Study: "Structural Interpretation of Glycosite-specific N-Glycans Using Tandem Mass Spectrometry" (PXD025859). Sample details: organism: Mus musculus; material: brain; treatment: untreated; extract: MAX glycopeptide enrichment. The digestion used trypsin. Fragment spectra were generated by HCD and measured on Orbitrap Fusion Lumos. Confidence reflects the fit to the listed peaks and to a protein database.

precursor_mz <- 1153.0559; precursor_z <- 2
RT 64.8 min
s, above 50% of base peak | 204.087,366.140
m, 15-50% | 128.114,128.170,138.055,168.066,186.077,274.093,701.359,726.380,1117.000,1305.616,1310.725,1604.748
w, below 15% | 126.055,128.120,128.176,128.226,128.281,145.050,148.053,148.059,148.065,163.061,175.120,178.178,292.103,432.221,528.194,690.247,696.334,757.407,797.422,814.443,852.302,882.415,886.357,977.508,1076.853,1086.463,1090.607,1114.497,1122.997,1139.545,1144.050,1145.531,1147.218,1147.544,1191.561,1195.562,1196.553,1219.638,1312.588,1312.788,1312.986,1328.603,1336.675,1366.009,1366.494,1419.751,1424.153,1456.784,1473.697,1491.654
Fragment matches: 175.120 is y(1) +R, 701.359 is y(6), 814.443 is y(7) +I, 977.508 is y(8) +Y, 1219.638 is y(10) +EI, 1419.751 is y(12) +SI, 886.357 is b(9), 1086.463 is b(11) +SI, 1328.603 is b(13) +EI, 1491.654 is b(14) +Y, 1604.748 is b(15) +I, 797.422 is y(7)-NH3, 1144.050 is precursor-H2O++
Match: HSSATESADSIEIYIPEAQTR (confidence 90%)
Chemical formula: C97H153N27O38
Calculated mass: 2304.0870 Da
Precursor mass error: +4.5 ppm
Matched intensity: 18%
Backbone bonds with an ion: 6 of 20
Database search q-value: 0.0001
Order taken from the database: H1-D9, S10-I11, E12-I13, P16-T20